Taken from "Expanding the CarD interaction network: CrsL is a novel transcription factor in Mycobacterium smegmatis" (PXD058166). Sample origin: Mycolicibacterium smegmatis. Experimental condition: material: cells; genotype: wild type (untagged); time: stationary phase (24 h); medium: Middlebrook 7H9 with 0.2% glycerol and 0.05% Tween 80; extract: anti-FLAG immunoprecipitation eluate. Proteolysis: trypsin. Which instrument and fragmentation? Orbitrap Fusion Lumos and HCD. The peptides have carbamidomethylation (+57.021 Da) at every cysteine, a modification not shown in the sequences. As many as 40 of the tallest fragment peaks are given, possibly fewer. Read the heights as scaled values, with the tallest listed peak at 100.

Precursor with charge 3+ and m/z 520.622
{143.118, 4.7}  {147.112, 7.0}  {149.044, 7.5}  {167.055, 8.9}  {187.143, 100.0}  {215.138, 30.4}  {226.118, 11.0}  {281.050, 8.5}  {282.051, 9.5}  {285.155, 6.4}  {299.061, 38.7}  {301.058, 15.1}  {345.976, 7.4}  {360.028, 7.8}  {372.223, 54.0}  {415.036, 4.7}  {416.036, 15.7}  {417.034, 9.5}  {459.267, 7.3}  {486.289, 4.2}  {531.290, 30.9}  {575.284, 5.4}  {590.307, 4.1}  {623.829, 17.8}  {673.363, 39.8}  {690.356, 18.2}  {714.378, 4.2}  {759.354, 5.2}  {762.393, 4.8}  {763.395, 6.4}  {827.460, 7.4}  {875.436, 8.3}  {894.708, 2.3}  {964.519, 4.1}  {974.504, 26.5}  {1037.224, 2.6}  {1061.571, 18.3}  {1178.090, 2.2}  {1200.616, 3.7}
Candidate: TLVGQPHLNLDPQK
Confidence in the match: 99%
Mods: none | Elemental formula: C69H114N20O21 | Matched intensity: 61% | Bond coverage: 8 of 13 | Source protein: Propane 2-monooxygenase, hydroxylase component large subunit (mimA, A0QTU8) | Location: 488-501 | Order not fixed by the main ion series: T1-L2, G4-Q5, N9-D11, P12-Q13
Annotated peaks:
147.112 → y1
372.223 → y3
714.378 → y6
827.460 → y7
964.519 → y8
1061.571 → y9
531.290 → y9^2
623.829 → y11^2
673.363 → y12^2
215.138 → b2
187.143 → a2
226.118 → internal QP
285.155 → internal VGQ
690.356 → internal PHLNLD